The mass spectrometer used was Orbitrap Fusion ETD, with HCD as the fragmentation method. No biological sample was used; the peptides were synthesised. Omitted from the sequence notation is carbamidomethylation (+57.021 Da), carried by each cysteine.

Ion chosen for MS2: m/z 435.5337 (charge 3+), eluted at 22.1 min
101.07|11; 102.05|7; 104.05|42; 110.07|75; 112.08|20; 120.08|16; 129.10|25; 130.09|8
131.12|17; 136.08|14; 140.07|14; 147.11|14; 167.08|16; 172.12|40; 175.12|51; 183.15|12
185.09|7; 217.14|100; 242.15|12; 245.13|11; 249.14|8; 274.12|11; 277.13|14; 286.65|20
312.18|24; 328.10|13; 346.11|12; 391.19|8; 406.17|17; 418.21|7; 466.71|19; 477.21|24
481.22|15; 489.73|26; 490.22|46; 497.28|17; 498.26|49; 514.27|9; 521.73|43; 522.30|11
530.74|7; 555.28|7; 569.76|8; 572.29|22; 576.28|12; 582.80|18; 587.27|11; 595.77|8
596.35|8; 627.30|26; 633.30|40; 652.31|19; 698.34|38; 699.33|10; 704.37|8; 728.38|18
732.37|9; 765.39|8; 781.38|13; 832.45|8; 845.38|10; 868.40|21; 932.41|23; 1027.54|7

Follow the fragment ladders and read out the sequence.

The precursor's neutral mass is 1303.579 Da, given m/z 435.5337 and charge 3+.

y ladder, read from the C-terminal end, beginning with water plus a proton (19.018):
y1 175.12: +156.10 = R
y2 312.18: +137.06 = H
y3 498.26: +186.08 = W
y4 627.30: +129.04 = E
y5 698.34: +71.04 = A
y6 845.38: +147.04 = M(+15.99)
y7 932.41: +87.03 = S
Difference between MH+ and the last y ion: 372.18 = a gap consistent with W + W

Result: [gap 372.18]SM(ox)AEWHR, incomplete where a mass is shown.

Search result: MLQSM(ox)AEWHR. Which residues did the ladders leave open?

MLQ accounts for the 372.18 gap (calc. 372.183).
Its calculated mass is 1303.580 Da, and the precursor gives 1303.579.

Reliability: firm
Peak annotations: a_2 (217.14); immonium H (110.07); y_1 (175.12); y_3 (498.26); y_8-H2O^2+ (521.73); immonium M (104.05); y_5 (698.34); y_4 (627.30); y_2 (312.18); y_7 (932.41); y_7-CH4SO (868.40); y_7^2+ (466.71); y_6-CH4SO (781.38); internal LQ (242.15); y_9^2+ (587.27); b_2 (245.13); immonium Q (101.07); y_5 13C (699.33); y_6 (845.38); immonium E (102.05); y_8^2+ (530.74); y_9-CH4SO^2+ (555.28)